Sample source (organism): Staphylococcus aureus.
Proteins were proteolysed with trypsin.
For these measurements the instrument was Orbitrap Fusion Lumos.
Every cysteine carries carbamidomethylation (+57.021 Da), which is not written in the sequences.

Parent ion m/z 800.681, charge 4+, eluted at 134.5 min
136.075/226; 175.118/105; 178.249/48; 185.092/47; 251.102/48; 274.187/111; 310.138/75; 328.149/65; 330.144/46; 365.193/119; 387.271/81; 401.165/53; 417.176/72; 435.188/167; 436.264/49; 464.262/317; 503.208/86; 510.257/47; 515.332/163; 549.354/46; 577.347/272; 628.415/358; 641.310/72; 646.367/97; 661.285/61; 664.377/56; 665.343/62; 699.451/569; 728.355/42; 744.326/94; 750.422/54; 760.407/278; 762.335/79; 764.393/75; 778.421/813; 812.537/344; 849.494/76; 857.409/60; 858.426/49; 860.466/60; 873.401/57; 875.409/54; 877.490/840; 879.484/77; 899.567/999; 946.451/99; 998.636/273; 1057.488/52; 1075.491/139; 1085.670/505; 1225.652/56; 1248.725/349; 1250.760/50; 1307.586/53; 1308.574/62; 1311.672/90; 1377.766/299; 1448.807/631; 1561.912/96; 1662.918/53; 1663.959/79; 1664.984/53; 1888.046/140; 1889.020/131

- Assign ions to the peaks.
  y1 +R at 175.118, y2 +V at 274.187, y3 +L at 387.271, y4 +Q at 515.332, y5 +L at 628.415, y6 +A at 699.451, y7 +I at 812.537, y8 +S at 899.567, y9 +V at 998.636, y10 +S at 1085.670, y11 +Y at 1248.725, y12 +E at 1377.766, y13 +A at 1448.807, y14 +I at 1561.912, y17 +PET at 1889.020, b3 +HNI at 365.193, b4 +V at 464.262, b5 +I at 577.347, b6 +S at 664.377, b7 +N at 778.421, b8 +V at 877.490, b12 at 1311.672, b6-H2O at 646.367, b7-H2O at 760.407, b8-NH3 at 860.466, a4 at 436.264, a5 at 549.354, a7 at 750.422, a8 at 849.494, internal PS at 185.092, internal SY at 251.102, internal PET-H2O at 310.138, internal PET at 328.149, internal PSYS at 435.188, internal PETIAE at 641.310, internal PSYSPE at 661.285, Imm-Y at 136.075

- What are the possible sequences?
  HNIVISNVPSYSPETIAEYSVSIALQLVR
Posterior probability: 0.99
Lower-ranked matches: n/a

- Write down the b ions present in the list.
  b3, b4, b5, b6, b7, b8 and b12.

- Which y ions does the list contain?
  y1, y2, y3, y4, y5, y6, y7, y8, y9, y10, y11, y12, y13, y14 and y17.

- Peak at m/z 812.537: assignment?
  That's y7 at m/z 812.537, in other words the last 7 residues (IALQLVR), charge 1+.

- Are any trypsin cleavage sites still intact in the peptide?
  Missed cleavages: none.